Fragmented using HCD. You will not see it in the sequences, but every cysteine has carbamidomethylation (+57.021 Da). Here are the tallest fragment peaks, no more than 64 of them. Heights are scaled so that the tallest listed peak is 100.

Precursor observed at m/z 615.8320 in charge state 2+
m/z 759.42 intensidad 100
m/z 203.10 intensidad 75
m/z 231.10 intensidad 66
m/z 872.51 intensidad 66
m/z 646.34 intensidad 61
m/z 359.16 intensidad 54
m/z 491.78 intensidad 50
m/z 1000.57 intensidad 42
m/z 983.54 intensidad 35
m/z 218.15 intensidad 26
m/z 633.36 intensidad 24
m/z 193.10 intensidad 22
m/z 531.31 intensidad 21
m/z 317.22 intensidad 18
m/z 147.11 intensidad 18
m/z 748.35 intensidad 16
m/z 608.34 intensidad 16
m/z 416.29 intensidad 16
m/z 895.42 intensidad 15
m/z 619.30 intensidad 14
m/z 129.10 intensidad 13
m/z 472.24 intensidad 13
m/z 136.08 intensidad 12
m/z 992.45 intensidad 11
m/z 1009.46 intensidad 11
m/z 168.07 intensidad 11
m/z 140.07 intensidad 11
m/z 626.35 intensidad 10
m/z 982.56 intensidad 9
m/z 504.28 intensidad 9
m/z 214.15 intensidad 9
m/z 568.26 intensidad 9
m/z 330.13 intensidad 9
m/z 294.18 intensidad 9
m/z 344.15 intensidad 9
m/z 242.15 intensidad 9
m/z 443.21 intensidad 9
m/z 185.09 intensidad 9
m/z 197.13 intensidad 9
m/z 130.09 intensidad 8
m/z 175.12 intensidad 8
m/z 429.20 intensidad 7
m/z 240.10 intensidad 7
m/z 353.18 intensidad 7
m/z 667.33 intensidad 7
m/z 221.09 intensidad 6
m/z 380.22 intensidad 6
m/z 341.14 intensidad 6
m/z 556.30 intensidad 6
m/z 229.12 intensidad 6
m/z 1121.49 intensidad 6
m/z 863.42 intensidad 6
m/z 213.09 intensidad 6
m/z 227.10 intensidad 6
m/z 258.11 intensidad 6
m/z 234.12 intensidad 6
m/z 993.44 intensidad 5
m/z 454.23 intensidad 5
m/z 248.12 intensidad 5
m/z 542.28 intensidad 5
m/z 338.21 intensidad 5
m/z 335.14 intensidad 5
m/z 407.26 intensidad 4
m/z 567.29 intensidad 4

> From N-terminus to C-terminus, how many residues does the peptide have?
Residues: 11.

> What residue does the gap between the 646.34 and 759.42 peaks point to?
The step is 113.08; leucine or isoleucine (L/I) has residue mass 113.08 and matches it.

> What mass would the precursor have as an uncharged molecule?
(m/z − 1.00728) × 2 = 1229.649 Da.

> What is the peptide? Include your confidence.
TEQLLDDVVAK 0.99

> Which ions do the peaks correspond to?
y1-H2O 129.10
y1-NH3 130.09
y1 147.11
a2 203.10
b2-H2O 213.09
internal-QL-CO 214.15
y2 218.15
internal-LD 229.12
b2 231.10
internal-EQ-H2O 240.10
internal-QL 242.15
internal-EQ 258.11
y3 317.22
internal-DDV 330.13
b3-H2O 341.14
internal-LDD 344.15
b3 359.16
y7++ 380.22
y4 416.29
internal-DDVV 429.20
internal-LDDV 443.21
b4-H2O 454.23
b4 472.24
y9-H2O++ 491.78
y5 531.31
y10-H2O++ 556.30
y6 646.34
y7 759.42
y8 872.51
y9-H2O 982.56
y9-NH3 983.54
y9 1000.57

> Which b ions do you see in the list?
b2, b3 and b4.

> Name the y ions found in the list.
y1, y2, y3, y4, y5, y6, y7, y8 and y9.